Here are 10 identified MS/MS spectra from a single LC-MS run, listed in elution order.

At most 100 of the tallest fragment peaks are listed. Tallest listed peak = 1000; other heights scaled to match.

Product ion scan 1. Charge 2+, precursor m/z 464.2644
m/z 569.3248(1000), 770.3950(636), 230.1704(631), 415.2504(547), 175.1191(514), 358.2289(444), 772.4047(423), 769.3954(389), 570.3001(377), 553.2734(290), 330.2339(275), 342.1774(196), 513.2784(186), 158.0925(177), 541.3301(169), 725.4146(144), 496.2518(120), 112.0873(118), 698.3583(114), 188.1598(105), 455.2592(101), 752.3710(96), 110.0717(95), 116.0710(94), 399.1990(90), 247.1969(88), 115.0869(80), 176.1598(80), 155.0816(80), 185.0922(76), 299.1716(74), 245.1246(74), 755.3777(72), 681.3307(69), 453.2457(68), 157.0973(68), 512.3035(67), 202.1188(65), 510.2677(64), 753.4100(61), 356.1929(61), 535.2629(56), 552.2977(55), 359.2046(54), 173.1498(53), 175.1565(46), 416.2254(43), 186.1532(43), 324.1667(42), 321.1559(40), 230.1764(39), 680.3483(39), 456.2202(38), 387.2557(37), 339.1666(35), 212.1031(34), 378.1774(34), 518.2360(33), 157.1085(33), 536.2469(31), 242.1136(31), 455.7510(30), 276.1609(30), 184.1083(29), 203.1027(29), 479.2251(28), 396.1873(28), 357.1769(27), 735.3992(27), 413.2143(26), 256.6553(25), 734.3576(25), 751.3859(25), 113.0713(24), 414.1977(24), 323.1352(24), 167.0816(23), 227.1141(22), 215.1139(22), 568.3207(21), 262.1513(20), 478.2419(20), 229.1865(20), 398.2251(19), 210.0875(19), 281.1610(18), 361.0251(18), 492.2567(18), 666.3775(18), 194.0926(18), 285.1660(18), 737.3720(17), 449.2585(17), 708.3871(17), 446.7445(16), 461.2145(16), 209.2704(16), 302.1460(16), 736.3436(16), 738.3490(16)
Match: [+229.1629]-QGPGPSR - very strong, 99%
Stretches of unproven order: none
Ions assigned: {"569.3248": "b(4)", "230.1704": "whole tag", "415.2504": "b(2)", "175.1191": "y(1)", "358.2289": "b(1)", "570.3001": "y(6)", "553.2734": "y(6)-NH3", "330.2339": "a(1)", "342.1774": "y(3)-NH3", "513.2784": "y(5)", "158.0925": "y(1)-NH3", "541.3301": "a(4)", "725.4146": "a(6)", "496.2518": "y(5)-NH3", "112.0873": "imm R-NH3", "455.2592": "prec-H2O(2+)", "399.1990": "y(4)-NH3", "155.0816": "internal GP", "185.0922": "internal PS", "245.1246": "y(2)-NH3", "157.0973": "internal PS-CO", "512.3035": "b(3)", "753.4100": "b(6)", "552.2977": "b(4)-NH3", "359.2046": "y(3)", "416.2254": "y(4)", "387.2557": "a(2)", "339.1666": "internal PGPS", "212.1031": "internal GPG", "157.1085": "y(1)-H2O", "242.1136": "internal GPS", "455.7510": "prec-NH3(2+)", "735.3992": "b(6)-H2O", "167.0816": "internal PS-H2O", "262.1513": "y(2)", "398.2251": "b(2)-NH3", "666.3775": "b(5)"}

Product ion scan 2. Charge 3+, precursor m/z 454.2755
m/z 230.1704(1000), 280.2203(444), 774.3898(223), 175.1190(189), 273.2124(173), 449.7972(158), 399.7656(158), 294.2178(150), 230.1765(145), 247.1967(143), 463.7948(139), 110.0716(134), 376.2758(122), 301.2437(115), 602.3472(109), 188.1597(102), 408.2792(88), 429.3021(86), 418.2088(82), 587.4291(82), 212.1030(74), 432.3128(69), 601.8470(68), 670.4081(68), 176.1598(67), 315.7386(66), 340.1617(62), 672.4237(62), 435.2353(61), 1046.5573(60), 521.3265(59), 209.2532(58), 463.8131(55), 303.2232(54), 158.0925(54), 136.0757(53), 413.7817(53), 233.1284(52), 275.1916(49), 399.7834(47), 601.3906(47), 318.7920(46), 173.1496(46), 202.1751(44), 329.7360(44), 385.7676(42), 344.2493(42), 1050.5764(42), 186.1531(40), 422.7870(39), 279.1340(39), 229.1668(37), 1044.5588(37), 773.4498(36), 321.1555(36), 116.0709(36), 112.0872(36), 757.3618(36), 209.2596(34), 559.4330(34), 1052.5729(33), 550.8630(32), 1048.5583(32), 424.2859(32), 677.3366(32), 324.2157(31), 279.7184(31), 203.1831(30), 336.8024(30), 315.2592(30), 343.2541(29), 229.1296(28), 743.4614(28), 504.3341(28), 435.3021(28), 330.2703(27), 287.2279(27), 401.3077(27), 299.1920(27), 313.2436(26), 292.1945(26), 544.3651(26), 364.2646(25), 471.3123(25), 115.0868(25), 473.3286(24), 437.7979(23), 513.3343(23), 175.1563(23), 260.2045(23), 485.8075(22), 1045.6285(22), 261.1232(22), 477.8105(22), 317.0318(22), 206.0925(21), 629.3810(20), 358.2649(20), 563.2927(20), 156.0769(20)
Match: [+229.1629]-K[+229.1629]PNQPYR - very strong, 98%
Stretches of unproven order: P5-Y6
Ions assigned: {"230.1704": "whole tag", "774.3898": "y(6)", "175.1190": "y(1)", "399.7656": "b(3)(2+)", "294.2178": "b(1)(2+)", "463.7948": "b(4)(2+)", "418.2088": "y(3)-NH3", "587.4291": "b(1)", "435.2353": "y(3)", "158.0925": "y(1)-NH3", "136.0757": "imm Y", "321.1555": "y(2)-NH3", "112.0872": "imm R-NH3", "757.3618": "y(6)-NH3", "559.4330": "a(1)", "677.3366": "y(5)", "563.2927": "y(4)"}

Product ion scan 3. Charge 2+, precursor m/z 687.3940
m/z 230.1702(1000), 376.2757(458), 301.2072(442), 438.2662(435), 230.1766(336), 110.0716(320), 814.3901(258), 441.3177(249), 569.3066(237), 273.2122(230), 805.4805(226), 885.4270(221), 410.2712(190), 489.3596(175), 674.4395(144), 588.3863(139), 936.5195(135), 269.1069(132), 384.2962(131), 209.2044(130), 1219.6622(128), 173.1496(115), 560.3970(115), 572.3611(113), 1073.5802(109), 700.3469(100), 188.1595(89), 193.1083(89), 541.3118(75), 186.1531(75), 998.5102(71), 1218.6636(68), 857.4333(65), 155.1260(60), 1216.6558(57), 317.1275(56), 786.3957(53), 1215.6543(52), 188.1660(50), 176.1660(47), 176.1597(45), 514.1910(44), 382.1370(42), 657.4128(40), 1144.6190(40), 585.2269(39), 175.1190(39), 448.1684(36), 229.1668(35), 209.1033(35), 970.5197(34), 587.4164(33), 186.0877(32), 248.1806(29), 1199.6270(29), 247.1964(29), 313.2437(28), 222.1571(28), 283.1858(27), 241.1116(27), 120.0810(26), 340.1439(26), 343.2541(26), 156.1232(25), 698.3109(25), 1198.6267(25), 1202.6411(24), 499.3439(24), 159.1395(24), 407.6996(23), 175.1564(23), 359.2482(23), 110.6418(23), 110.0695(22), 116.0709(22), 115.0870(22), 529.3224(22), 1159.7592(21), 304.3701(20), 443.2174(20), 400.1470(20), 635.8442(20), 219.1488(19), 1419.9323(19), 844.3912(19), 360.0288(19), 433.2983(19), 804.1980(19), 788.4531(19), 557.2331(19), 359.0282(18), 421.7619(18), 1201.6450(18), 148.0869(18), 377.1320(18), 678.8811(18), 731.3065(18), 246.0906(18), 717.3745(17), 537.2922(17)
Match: [+229.1629]-AHMMNAIK[+229.1629] - very strong, 99%
Stretches of unproven order: none
Ions assigned: {"230.1702": "whole tag", "376.2757": "y(1)", "301.2072": "b(1)", "438.2662": "b(2)", "110.0716": "imm H", "814.3901": "b(5)", "569.3066": "b(3)", "273.2122": "a(1)", "805.4805": "y(5)", "885.4270": "b(6)", "410.2712": "a(2)", "489.3596": "y(2)", "674.4395": "y(4)", "936.5195": "y(6)", "269.1069": "internal HM", "560.3970": "y(3)", "1073.5802": "y(7)", "700.3469": "b(4)", "541.3118": "a(3)", "998.5102": "b(7)", "857.4333": "a(6)", "317.1275": "internal MNA", "786.3957": "a(5)", "514.1910": "internal HMMN", "657.4128": "y(4)-NH3", "448.1684": "internal MMNA", "970.5197": "a(7)", "186.0877": "internal NA", "241.1116": "internal HM-CO", "407.6996": "b(5)(2+)", "359.2482": "y(1)-NH3", "443.2174": "b(6)(2+)", "400.1470": "internal HMM", "788.4531": "y(5)-NH3", "377.1320": "internal MMN", "678.8811": "prec-NH3(2+)", "246.0906": "internal MN", "537.2922": "y(7)(2+)"}

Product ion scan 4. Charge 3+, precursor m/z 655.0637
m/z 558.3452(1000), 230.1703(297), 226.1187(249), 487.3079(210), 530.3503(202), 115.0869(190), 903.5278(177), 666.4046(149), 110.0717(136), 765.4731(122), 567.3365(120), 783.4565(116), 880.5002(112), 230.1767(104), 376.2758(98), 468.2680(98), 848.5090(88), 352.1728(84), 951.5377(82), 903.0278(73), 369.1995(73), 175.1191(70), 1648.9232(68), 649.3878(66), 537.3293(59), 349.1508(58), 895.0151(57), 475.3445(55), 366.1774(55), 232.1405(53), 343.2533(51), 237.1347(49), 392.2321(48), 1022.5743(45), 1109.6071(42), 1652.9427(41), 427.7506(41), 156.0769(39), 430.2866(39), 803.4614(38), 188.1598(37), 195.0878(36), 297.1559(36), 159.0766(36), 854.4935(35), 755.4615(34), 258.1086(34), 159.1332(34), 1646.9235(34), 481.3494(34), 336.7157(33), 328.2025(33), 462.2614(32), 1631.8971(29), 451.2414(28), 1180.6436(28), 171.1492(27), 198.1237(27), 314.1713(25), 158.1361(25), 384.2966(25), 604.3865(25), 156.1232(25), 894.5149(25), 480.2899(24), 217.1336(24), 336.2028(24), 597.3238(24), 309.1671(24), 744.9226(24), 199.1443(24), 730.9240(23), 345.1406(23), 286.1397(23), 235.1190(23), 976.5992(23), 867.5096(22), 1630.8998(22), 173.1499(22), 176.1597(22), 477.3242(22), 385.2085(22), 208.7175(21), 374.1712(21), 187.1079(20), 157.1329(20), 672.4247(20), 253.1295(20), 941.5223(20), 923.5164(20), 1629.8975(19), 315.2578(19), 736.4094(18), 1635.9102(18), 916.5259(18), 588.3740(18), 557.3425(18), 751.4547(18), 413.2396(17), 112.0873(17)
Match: [+229.1629]-GK[+229.1629]WERPFEVK[+229.1629] - very strong, 99%
Stretches of unproven order: G1-E4
Ions assigned: {"558.3452": "b(5)(2+)", "230.1703": "whole tag", "376.2758": "y(1)", "848.5090": "y(5)", "649.3878": "prec-NH3(3+)", "475.3445": "y(2)", "604.3865": "y(3)", "480.2899": "b(4)(2+)", "744.9226": "b(8)(2+)", "374.1712": "internal PFE", "736.4094": "b(8)-NH3(2+)", "751.4547": "y(4)", "112.0873": "imm R-NH3"}

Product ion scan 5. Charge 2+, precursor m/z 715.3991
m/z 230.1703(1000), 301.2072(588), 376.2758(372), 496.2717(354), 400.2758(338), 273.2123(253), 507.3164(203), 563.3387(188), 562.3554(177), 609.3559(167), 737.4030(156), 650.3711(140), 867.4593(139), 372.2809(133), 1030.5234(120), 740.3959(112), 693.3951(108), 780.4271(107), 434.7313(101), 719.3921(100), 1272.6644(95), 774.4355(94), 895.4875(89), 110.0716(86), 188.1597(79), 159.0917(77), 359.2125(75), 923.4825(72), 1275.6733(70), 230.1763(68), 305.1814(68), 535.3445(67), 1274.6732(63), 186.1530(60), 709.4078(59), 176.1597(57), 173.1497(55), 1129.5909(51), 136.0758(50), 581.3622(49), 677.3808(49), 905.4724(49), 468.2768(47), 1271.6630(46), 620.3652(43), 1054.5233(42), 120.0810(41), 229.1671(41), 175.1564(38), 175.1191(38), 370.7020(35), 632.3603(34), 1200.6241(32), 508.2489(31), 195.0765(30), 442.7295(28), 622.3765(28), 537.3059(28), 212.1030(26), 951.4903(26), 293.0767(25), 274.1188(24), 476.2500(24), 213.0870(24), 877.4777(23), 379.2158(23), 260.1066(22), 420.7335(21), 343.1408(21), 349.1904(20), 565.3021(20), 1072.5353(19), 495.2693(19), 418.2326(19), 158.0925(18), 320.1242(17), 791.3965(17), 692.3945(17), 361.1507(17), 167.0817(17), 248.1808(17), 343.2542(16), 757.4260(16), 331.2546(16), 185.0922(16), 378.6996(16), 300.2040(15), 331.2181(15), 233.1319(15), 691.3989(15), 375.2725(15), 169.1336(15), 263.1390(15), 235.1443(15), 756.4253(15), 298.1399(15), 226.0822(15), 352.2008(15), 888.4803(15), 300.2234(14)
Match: [+229.1629]-AVYSSWMK[+229.1629] - very strong, 99%
Stretches of unproven order: none
Ions assigned: {"230.1703": "whole tag", "301.2072": "b(1)", "376.2758": "y(1)", "400.2758": "b(2)", "273.2123": "a(1)", "507.3164": "y(2)", "563.3387": "b(3)", "737.4030": "b(5)", "650.3711": "b(4)", "867.4593": "y(5)", "372.2809": "a(2)", "1030.5234": "y(6)", "693.3951": "y(3)", "780.4271": "y(4)", "719.3921": "b(5)-H2O", "895.4875": "a(6)", "159.0917": "imm W", "923.4825": "b(6)", "535.3445": "a(3)", "709.4078": "a(5)", "1129.5909": "y(7)", "136.0758": "imm Y", "905.4724": "b(6)-H2O", "1054.5233": "b(7)", "632.3603": "b(4)-H2O", "622.3765": "a(4)", "274.1188": "internal SW", "343.1408": "internal SSW-H2O", "565.3021": "y(7)(2+)", "361.1507": "internal SSW", "263.1390": "internal VY", "235.1443": "internal VY-CO"}
Apparently also in the isolation window: [+229.1629]-EHIMQM[+15.9949]LQNPDWK[+229.1629] [z=3] - b(2) 496.2717, y(2) 562.3554, b(3) 609.3559, y(3) 677.3808, b(4) 740.3959, y(4) 774.4355, y(5) 888.4803

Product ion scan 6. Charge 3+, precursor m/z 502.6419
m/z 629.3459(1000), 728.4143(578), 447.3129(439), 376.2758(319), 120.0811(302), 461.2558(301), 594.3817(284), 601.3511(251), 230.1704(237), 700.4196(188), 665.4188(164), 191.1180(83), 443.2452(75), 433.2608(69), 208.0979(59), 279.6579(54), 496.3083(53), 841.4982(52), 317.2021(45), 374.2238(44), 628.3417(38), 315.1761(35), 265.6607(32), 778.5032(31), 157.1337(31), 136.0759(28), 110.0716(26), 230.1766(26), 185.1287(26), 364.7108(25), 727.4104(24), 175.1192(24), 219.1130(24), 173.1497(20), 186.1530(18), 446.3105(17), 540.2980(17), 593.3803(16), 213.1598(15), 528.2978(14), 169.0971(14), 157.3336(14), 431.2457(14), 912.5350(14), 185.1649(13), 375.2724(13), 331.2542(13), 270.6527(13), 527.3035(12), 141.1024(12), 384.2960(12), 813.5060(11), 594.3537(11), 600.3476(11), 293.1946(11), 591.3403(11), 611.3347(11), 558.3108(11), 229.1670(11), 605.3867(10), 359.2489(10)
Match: [+229.1629]-SGSPAVLAFAK[+229.1629] - very strong, 99%
Stretches of unproven order: none
Ions assigned: {"629.3459": "b(5)", "728.4143": "b(6)", "447.3129": "y(2)", "376.2758": "y(1)", "120.0811": "imm F", "461.2558": "b(3)", "594.3817": "y(3)", "601.3511": "a(5)", "230.1704": "whole tag", "700.4196": "a(6)", "665.4188": "y(4)", "191.1180": "internal AF-CO", "443.2452": "b(3)-H2O", "433.2608": "a(3)", "841.4982": "b(7)", "317.2021": "b(1)", "374.2238": "b(2)", "778.5032": "y(5)", "157.1337": "internal LA-CO", "185.1287": "internal LA", "219.1130": "internal AF", "540.2980": "b(4)-H2O", "213.1598": "internal VL", "169.0971": "internal PA", "912.5350": "b(8)", "185.1649": "internal VL-CO", "141.1024": "internal PA-CO", "813.5060": "a(7)", "611.3347": "b(5)-H2O", "558.3108": "b(4)", "359.2489": "y(1)-NH3"}

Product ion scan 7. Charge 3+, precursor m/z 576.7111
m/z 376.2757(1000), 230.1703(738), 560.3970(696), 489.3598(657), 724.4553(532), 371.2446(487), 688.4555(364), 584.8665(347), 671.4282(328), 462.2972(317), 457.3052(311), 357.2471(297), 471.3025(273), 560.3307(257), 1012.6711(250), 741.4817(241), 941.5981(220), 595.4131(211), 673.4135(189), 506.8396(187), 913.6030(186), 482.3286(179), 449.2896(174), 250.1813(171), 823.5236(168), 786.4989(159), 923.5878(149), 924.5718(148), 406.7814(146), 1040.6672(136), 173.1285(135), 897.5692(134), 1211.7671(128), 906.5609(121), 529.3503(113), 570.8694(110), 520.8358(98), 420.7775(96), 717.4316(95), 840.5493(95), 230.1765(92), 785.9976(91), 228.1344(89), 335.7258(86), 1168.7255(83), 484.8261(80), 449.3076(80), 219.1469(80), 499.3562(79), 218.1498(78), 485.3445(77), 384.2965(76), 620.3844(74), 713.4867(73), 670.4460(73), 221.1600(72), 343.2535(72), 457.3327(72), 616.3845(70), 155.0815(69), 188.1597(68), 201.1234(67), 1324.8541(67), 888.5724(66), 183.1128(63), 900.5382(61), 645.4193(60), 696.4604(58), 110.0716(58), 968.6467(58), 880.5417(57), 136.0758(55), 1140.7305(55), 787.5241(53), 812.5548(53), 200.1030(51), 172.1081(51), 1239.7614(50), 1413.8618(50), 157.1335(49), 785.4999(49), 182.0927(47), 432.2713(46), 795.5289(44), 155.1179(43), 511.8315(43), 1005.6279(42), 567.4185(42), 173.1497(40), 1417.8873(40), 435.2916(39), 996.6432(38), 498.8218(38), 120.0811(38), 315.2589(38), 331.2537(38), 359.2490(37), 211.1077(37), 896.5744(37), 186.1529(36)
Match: [+229.1629]-LRLEVTVQALK[+229.1629] - very strong, 99%
Stretches of unproven order: L3-E4
Ions assigned: {"376.2757": "y(1)", "230.1703": "whole tag", "560.3970": "y(3)", "489.3598": "y(2)", "724.4553": "b(4)-NH3", "371.2446": "b(4)(2+)", "688.4555": "y(4)", "584.8665": "b(8)(2+)", "671.4282": "y(4)-NH3", "462.2972": "b(6)-H2O(2+)", "471.3025": "b(6)(2+)", "1012.6711": "a(7)", "741.4817": "b(4)", "941.5981": "b(6)", "595.4131": "b(3)-NH3", "913.6030": "a(6)", "482.3286": "b(2)-NH3", "250.1813": "b(2)(2+)", "823.5236": "b(5)-NH3", "923.5878": "b(6)-H2O", "924.5718": "b(6)-NH3", "1040.6672": "b(7)", "173.1285": "internal VT-CO", "1211.7671": "y(9)-H2O", "520.8358": "b(7)(2+)", "420.7775": "b(5)(2+)", "840.5493": "b(5)", "228.1344": "internal VQ", "1168.7255": "b(8)", "499.3562": "b(2)", "620.3844": "b(9)(2+)", "713.4867": "a(4)", "670.4460": "y(4)-H2O", "343.2535": "b(1)", "201.1234": "internal VT", "888.5724": "y(6)", "183.1128": "internal VT-H2O", "1140.7305": "a(8)", "787.5241": "y(5)", "812.5548": "a(5)", "200.1030": "internal QA", "172.1081": "internal QA-CO", "1239.7614": "b(9)", "511.8315": "b(7)-H2O(2+)", "315.2589": "a(1)", "359.2490": "y(1)-NH3"}

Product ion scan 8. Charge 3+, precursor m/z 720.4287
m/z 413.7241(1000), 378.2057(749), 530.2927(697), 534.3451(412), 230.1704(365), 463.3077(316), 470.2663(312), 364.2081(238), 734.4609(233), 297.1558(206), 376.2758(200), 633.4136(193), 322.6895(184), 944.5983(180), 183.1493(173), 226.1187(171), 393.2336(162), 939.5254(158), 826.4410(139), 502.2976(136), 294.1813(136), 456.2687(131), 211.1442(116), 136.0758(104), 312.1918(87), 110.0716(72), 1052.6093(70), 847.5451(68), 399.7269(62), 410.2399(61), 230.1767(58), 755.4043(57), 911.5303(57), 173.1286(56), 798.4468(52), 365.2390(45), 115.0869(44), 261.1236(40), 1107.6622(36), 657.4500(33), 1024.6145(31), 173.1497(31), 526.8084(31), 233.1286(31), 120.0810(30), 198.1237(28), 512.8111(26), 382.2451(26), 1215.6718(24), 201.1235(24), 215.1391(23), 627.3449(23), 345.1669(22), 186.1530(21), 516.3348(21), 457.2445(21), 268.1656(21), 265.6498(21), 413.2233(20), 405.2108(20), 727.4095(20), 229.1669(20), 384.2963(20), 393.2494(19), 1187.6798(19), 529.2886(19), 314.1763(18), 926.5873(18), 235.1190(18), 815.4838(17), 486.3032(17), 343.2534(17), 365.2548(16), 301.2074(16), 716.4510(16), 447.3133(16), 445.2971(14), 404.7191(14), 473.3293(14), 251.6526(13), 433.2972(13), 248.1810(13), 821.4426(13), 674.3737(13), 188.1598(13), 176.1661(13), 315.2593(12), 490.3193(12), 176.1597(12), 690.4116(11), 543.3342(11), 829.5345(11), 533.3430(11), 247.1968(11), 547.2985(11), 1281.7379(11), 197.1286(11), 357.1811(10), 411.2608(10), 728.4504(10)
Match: [+229.1629]-YHPQALIYPLTVASK[+229.1629] - very strong, 99%
Stretches of unproven order: none
Ions assigned: {"413.7241": "b(5)(2+)", "378.2057": "b(4)(2+)", "530.2927": "b(2)", "534.3451": "y(3)", "230.1704": "whole tag", "463.3077": "y(2)", "470.2663": "b(6)(2+)", "734.4609": "y(5)", "297.1558": "internal PQA", "376.2758": "y(1)", "633.4136": "y(4)", "944.5983": "y(7)", "183.1493": "internal PL-CO", "226.1187": "internal PQ", "393.2336": "b(1)", "939.5254": "b(6)", "826.4410": "b(5)", "502.2976": "a(2)", "294.1813": "internal PLT-H2O", "211.1442": "internal PL", "136.0758": "imm Y", "312.1918": "internal PLT", "110.0716": "imm H", "1052.6093": "b(7)", "847.5451": "y(6)", "410.2399": "internal PQAL", "755.4043": "b(4)", "911.5303": "a(6)", "173.1286": "internal TV-CO", "798.4468": "a(5)", "365.2390": "a(1)", "261.1236": "internal YP", "1107.6622": "y(8)", "1024.6145": "a(7)", "526.8084": "b(7)(2+)", "233.1286": "internal YP-CO", "198.1237": "internal PQ-CO", "1215.6718": "b(8)", "201.1235": "internal TV", "215.1391": "internal LT", "627.3449": "b(3)", "516.3348": "y(3)-H2O", "265.6498": "b(2)(2+)", "405.2108": "b(5)-NH3(2+)", "727.4095": "a(4)", "1187.6798": "a(8)", "314.1763": "b(3)(2+)", "926.5873": "y(7)-H2O", "235.1190": "internal HP", "716.4510": "y(5)-H2O", "445.2971": "y(2)-H2O", "404.7191": "b(5)-H2O(2+)", "829.5345": "y(6)-H2O", "197.1286": "internal LT-H2O", "411.2608": "internal PLTV"}

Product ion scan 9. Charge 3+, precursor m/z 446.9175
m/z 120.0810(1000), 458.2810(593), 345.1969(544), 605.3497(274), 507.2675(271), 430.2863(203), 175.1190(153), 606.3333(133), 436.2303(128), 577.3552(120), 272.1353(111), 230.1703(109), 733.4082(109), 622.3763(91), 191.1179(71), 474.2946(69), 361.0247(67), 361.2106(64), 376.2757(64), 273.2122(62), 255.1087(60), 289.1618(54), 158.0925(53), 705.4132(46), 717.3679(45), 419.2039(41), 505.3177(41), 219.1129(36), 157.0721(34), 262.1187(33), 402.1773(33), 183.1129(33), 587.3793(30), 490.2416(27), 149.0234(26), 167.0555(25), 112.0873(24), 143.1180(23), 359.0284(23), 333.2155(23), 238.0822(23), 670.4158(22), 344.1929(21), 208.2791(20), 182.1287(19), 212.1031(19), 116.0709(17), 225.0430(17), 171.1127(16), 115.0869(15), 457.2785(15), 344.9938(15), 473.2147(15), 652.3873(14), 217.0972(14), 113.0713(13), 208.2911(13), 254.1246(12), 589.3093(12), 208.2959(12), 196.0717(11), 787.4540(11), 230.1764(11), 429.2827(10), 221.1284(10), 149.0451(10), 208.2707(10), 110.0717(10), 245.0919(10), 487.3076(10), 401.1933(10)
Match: [+229.1629]-DLFQVAFNR - very strong, 99%
Stretches of unproven order: none
Ions assigned: {"120.0810": "imm F", "458.2810": "b(2)", "345.1969": "b(1)", "605.3497": "b(3)", "507.2675": "y(4)", "430.2863": "a(2)", "175.1190": "y(1)", "606.3333": "y(5)", "436.2303": "y(3)", "577.3552": "a(3)", "272.1353": "y(2)-NH3", "230.1703": "whole tag", "733.4082": "b(4)", "191.1179": "internal AF-CO", "289.1618": "y(2)", "158.0925": "y(1)-NH3", "705.4132": "a(4)", "717.3679": "y(6)-NH3", "419.2039": "y(3)-NH3", "219.1129": "internal AF", "262.1187": "internal FN", "490.2416": "y(4)-NH3", "112.0873": "imm R-NH3", "143.1180": "internal VA-CO", "171.1127": "internal VA", "589.3093": "y(5)-NH3"}

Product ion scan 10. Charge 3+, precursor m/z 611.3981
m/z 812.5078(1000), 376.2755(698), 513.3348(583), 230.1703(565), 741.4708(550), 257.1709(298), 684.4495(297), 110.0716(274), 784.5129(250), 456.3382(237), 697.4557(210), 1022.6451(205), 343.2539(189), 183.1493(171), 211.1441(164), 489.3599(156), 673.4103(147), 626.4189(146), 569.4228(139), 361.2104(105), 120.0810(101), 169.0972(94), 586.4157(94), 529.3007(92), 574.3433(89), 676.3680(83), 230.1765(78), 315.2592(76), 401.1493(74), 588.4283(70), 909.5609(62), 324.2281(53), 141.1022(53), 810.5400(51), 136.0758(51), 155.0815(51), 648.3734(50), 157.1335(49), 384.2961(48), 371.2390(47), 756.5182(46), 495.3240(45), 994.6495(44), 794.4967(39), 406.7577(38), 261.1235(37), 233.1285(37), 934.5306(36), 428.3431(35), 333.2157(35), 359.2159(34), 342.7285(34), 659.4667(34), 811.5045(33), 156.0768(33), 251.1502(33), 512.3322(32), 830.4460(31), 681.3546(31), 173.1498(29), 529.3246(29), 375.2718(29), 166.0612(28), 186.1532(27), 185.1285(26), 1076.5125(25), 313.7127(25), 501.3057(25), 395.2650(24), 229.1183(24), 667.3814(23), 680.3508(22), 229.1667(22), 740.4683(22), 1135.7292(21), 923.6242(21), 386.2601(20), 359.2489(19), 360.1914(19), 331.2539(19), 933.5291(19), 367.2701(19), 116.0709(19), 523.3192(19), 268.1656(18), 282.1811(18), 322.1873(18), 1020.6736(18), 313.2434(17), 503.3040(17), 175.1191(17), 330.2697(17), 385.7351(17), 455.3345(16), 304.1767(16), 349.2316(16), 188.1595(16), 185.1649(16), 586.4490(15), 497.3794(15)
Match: [+229.1629]-LLLDGAPLIAIHK[+229.1629] - very strong, 99%
Stretches of unproven order: none
Ions assigned: {"812.5078": "b(6)", "376.2755": "y(1)", "513.3348": "y(2)", "230.1703": "whole tag", "741.4708": "b(5)", "257.1709": "y(2)(2+)", "684.4495": "b(4)", "110.0716": "imm H", "784.5129": "a(6)", "456.3382": "b(2)", "697.4557": "y(4)", "1022.6451": "b(8)", "343.2539": "b(1)", "183.1493": "internal PL-CO", "211.1441": "internal PL", "626.4189": "y(3)", "569.4228": "b(3)", "169.0972": "internal AP", "315.2592": "a(1)", "909.5609": "b(7)", "324.2281": "internal PLI", "141.1022": "internal AP-CO", "810.5400": "y(5)", "157.1335": "internal IA-CO", "495.3240": "y(2)-H2O", "994.6495": "a(8)", "794.4967": "b(6)-H2O", "428.3431": "a(2)", "251.1502": "internal IH", "185.1285": "internal IA", "313.7127": "y(3)(2+)", "395.2650": "internal APLI", "229.1183": "internal LD", "1135.7292": "b(9)", "923.6242": "y(6)", "359.2489": "y(1)-NH3", "282.1811": "internal APL", "322.1873": "internal AIH", "1020.6736": "y(7)", "349.2316": "y(4)(2+)"}
Apparently also in the isolation window: [+229.1629]-SSVAVPYVIVPLK[+229.1629] [z=3] - y(2) 489.3599, b(3) 503.3040, b(4) 574.3433, y(3) 586.4157, b(5) 673.4103, b(7) 933.5291

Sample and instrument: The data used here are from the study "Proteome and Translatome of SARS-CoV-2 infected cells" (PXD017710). Species: Homo sapiens. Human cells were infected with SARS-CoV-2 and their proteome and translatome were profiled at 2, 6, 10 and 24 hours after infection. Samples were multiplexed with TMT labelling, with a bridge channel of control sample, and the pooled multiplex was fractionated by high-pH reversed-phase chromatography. Recorded for this sample: run type: fraction series; material: cells; fraction: 7. Digestion enzyme: trypsin. Acquisition: HCD on Q Exactive HF.